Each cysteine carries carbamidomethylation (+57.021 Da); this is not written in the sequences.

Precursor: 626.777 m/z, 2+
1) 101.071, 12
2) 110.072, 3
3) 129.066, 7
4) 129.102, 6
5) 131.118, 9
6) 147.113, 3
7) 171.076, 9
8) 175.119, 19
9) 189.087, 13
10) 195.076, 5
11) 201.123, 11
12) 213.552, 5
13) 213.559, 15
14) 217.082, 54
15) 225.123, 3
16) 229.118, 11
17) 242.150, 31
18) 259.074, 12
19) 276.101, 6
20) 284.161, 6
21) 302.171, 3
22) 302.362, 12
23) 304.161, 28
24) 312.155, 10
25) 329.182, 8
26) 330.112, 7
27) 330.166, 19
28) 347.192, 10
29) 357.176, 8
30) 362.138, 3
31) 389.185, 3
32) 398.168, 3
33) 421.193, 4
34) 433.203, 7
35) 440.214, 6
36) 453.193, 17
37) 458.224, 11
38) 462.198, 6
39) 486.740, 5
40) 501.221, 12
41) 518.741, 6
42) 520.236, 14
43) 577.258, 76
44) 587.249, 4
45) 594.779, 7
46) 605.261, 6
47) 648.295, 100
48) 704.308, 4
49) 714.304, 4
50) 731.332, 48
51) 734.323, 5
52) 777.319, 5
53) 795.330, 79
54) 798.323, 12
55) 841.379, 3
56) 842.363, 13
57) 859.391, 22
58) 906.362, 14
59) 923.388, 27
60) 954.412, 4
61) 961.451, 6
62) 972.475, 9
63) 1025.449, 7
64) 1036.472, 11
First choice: TDLQM[Oxidation]AGSEER, firm, 99%
Elemental formula: C48H81N15O22S
Theoretical neutral mass: 1251.5401 Da
Cleavages seen: 9 of 10
Observed mass: 1251.539 Da
Order taken from the database: T1-D2
Fragment matches: {"y6": 648.295, "y7": 795.330, "y5": 577.258, "b2": 217.082, "y7-CH4SO": 731.332, "int LQ": 242.150, "y2": 304.161, "y8": 923.388, "y8-CH4SO": 859.391, "b3": 330.166, "y1": 175.119, "y8-H2O 2+": 453.193, "y8-NH3": 906.362, "y4": 520.236, "a2": 189.087, "imm Q": 101.071, "int DL": 229.118, "y9": 1036.472, "int DL-CO": 201.123, "b4": 458.224, "b3-H2O": 312.155, "y9-CH4SO": 972.475, "int DLQ": 357.176, "y3": 433.203, "prec-CH4SO 2+": 594.779, "int AG": 129.066, "b5": 605.261, "b4-H2O": 440.214, "y9 2+": 518.741, "y8 2+": 462.198, "int QM[Oxidation]": 276.101, "y9-CH4SO 2+": 486.740, "y7-H2O": 777.319, "b5-H2O": 587.249, "y7 2+": 398.168, "a3": 302.171, "int LQM[Oxidation]": 389.185}

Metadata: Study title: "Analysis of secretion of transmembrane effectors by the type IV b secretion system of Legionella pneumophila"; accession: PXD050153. Taxonomy: Legionella pneumophila. Digestion protease: trypsin. Data were collected with HCD fragmentation on Q Exactive.